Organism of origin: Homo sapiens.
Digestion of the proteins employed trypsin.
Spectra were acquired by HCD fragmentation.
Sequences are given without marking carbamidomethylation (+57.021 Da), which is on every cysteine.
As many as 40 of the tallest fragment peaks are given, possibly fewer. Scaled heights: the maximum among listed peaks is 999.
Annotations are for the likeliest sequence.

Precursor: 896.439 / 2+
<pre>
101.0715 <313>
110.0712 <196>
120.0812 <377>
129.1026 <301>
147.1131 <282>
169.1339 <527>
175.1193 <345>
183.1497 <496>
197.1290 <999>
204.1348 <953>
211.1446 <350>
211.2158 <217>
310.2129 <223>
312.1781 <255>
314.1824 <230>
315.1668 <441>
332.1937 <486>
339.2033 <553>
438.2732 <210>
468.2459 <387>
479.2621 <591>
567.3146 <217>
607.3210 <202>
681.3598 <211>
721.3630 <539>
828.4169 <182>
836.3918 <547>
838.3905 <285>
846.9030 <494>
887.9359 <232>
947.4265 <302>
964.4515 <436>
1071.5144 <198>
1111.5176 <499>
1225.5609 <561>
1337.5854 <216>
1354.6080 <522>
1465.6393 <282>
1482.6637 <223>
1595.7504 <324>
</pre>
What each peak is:
mz,ion
147.11,y1 +K
204.13,y2 +G
332.19,y3 +Q
479.26,y4 +F
607.32,y5 +Q
721.36,y6 +N
836.39,y7 +D
964.45,y8 +Q
1111.52,y9 +F
1225.56,y10 +N
1354.61,y11 +Q[Deamidated]
1482.66,y12 +Q
1595.75,y13 +L
846.90,y14^2 +P
197.13,b2 +VP
310.21,b3 +L
438.27,b4 +Q
567.31,b5 +Q[Deamidated]
681.36,b6 +N
1071.51,b9 +FQD
129.10,y1-18
314.18,y3-18
315.17,y3-17
947.43,y8-17
1337.59,y11-17
1465.64,y12-17
838.39,y14-17^2
169.13,a2
183.15,int. PL-28
211.14,int. PL
339.20,int. PLQ
468.25,int. PLQQ[Deamidated]
101.07,Q immonium
120.08,F immonium
Call: VPLQQ[Deamidated]NFQDNQFQGK
P(correct): 99%
Modified residues: deamidation on Q5
Explained intensity: 91%
Protein: Neutrophil gelatinase-associated lipocalin (LCN2, P80188)
Residues: 36-50
Organism: Homo sapiens
Measured neutral mass: 1790.863 Da